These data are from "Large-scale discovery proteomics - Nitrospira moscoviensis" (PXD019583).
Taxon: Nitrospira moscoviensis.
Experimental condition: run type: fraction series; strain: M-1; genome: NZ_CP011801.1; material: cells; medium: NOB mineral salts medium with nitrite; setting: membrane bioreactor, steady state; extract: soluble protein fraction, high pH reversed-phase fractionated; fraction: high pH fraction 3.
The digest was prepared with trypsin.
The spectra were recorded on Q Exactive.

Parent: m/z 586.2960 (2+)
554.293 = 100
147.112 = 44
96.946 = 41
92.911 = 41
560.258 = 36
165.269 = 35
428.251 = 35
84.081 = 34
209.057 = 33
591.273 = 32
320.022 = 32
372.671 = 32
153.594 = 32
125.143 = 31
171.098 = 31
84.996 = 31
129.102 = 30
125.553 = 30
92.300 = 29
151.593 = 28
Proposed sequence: M[+15.9949]QQRPSPPSK - probable
Error: -3.5 ppm | Share of listed intensity explained: 29% | Precursor neutral mass: 1170.577 Da
Peak labels:
  84.08 Imm-K-NH3
  129.10 y1-H2O
  147.11 y1
  372.67 b6 2+
  428.25 y4
  560.26 b4